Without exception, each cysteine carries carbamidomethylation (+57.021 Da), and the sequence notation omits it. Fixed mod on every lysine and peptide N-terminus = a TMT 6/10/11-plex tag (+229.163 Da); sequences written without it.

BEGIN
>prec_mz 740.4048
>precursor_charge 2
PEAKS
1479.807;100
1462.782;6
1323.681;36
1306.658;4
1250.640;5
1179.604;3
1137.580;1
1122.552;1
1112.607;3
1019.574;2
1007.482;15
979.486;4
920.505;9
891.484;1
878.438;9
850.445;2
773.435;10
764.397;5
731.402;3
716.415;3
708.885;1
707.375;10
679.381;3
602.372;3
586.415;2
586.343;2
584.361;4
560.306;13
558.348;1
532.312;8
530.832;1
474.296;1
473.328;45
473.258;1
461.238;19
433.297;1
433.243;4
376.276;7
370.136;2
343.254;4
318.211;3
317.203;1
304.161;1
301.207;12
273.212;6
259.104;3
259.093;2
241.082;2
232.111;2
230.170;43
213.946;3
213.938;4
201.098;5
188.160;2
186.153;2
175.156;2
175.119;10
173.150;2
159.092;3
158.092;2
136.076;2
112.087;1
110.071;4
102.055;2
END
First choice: ACVFGNEPK
Assignment confidence: 99%
Other candidates: -
Mods: only the fixed ones
Molecular formula: C60[13C]8H108N14[15N]2O18S
Calculated monoisotopic mass: 1478.7957 Da
Intensity explained: 72%
Cleavages seen: 8 of 8
Protein match: Adenosine 3'-phospho 5'-phosphosulfate transporter 1 (SLC35B2, Q8TB61)
Location: 79-87
Species: Homo sapiens
Observed mass: 1478.795 Da
Ion assignments: 102.06 (imm(E)) | 230.17 (cleaved tag) | 273.21 (a1) | 301.21 (b1) | 376.28 (y1) | 433.24 (a2) | 461.24 (b2) | 473.33 (y2) | 532.31 (a3) | 560.31 (b3) | 584.36 (y3-H2O) | 602.37 (y3) | 679.38 (a4) | 707.38 (b4) | 716.42 (y4) | 731.40 (precursor-H2O²⁺) | 764.40 (b5) | 773.44 (y5) | 850.45 (a6) | 878.44 (b6) | 920.51 (y6) | 979.49 (a7) | 1007.48 (b7) | 1019.57 (y7) | 1179.60 (y8) | 1479.81 (precursor)

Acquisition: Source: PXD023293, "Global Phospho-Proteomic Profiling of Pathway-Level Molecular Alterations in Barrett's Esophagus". In terms of species, the sample is from Homo sapiens. Sample details: material: esophageal biopsy; multiplexed: Barrett's esophagus, paired adjacent normal and non-Barrett's control biopsies. The enzyme used for digestion was trypsin. Instrument: Q Exactive HF-X. Where isotope peaks gave a fragment's charge, it was converted to its singly charged m/z.